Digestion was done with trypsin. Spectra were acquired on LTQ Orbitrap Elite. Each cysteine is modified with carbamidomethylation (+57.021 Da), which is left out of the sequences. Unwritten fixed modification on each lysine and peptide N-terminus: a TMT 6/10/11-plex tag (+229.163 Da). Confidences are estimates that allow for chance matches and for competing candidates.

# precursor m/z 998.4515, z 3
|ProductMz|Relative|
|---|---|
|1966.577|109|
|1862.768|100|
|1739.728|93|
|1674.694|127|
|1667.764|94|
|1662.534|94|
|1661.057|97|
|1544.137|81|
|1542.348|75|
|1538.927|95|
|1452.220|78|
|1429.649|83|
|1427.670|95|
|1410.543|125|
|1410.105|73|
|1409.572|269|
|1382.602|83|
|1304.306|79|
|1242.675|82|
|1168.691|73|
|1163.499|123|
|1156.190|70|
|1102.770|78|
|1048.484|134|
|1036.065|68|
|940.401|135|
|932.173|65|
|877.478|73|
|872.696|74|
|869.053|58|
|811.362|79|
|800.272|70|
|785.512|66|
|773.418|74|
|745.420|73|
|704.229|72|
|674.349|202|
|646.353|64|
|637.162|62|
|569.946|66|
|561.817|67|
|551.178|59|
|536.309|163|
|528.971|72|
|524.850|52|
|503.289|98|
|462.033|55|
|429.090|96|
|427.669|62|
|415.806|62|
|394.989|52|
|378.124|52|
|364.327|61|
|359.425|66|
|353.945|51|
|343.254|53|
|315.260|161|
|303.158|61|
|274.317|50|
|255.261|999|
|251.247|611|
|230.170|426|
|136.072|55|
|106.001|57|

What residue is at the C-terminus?
The residue is lysine (K).

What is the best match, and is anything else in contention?
ICGNVCDDMDGTEKECDCK (confident)

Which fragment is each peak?
230.170 (whole tag) | 1409.572 (b10) | 674.349 (b4) | 536.309 (y2) | 315.260 (a1) | 940.401 (y5) | 1048.484 (b7) | 1163.499 (b8) | 503.289 (b2) | 811.362 (y4) | 773.418 (b5) | 745.420 (a5) | 646.353 (a4) | 343.254 (b1)